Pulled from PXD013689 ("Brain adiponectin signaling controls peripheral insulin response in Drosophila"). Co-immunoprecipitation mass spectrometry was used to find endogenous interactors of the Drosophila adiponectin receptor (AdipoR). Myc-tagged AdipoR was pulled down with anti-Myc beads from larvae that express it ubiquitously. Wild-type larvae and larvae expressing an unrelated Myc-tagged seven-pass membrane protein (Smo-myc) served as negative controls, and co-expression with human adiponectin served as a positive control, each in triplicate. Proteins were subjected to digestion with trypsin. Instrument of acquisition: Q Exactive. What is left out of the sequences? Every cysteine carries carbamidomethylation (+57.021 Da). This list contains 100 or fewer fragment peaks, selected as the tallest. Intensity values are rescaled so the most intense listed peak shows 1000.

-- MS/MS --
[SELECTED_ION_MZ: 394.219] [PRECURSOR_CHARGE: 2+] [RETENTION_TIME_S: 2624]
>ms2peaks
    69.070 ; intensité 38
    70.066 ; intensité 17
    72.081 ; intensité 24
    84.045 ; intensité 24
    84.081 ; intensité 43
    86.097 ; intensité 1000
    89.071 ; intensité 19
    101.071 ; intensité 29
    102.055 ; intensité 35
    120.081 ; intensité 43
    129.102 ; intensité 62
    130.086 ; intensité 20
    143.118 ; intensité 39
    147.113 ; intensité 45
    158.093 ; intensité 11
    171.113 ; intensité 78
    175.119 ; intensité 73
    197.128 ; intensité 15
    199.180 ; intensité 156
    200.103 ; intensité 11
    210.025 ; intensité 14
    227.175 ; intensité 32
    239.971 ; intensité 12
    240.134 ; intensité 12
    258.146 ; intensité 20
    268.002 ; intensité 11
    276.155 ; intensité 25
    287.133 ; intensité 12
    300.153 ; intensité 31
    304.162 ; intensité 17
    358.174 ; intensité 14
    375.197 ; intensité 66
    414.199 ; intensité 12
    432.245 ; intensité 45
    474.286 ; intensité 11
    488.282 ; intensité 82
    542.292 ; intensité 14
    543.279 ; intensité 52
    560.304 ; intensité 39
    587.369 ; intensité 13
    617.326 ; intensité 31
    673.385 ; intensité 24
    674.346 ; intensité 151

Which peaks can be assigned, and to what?
175.119 y1 +R, 304.162 y2 +E, 375.197 y3 +A, 488.282 y4 +L, 617.326 y5 +E, 674.346 y6 +G, 171.113 b2 +IG, 300.153 b3 +E, 158.093 y1-NH3, 287.133 y2-NH3, 358.174 y3-NH3, 143.118 a2, 84.045 imm. E-H2O, 86.097 imm. L/I, 102.055 imm. E

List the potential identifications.
* IGELAER (confidence 0.99)

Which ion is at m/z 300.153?
m/z 300.153 is labelled b3, which refers to the first 3 residues (IGE), charge 1+.

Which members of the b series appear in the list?
b2 and b3.